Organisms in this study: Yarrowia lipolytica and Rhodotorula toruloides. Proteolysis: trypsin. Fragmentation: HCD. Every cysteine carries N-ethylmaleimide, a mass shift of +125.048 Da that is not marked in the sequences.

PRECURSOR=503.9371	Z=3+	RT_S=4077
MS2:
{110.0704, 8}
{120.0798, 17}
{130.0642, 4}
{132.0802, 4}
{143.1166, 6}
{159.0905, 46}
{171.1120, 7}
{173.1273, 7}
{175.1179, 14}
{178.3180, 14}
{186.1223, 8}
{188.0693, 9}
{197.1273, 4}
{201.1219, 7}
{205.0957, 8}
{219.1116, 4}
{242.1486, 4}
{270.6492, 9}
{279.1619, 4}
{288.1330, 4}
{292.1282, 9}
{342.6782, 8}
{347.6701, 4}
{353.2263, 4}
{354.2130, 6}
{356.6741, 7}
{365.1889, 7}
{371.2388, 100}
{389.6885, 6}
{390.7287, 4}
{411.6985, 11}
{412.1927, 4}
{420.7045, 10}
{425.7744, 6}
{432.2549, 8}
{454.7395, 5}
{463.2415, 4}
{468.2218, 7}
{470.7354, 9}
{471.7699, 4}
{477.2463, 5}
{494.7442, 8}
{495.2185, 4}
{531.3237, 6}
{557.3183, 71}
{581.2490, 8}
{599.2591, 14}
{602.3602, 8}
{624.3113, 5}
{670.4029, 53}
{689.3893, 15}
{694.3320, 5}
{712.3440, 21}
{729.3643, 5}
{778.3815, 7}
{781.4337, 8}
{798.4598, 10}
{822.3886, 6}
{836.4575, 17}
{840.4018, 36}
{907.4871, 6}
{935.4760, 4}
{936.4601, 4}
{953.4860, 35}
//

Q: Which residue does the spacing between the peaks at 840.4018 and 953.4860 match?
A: The difference is 113.0842, which corresponds to leucine or isoleucine (L/I), residue mass 113.0841.

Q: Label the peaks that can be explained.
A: y1 175.1179, y3 371.2388, y3++ 186.1223, y4 557.3183, y4++ 279.1619, y5 670.4029, y6 798.4598, b4 468.2218, b5 599.2591, b6 712.3440, b6++ 356.6741, b7 840.4018, b7++ 420.7045, b8 953.4860, b8++ 477.2463, y3-H2O 353.2263, y3-NH3 354.2130, y4-NH3++ 270.6492, y6-NH3 781.4337, b5-H2O 581.2490, b6-H2O 694.3320, b6-H2O++ 347.6701, b7-H2O 822.3886, b7-H2O++ 411.6985, b7-NH3++ 412.1927, b8-H2O 935.4760, b8-NH3 936.4601, int(PV) 197.1273, int(LQ) 242.1486, immonium H 110.0704, immonium W 159.0905

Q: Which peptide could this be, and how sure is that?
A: TQHTMLQLWPVR
Probability: 99%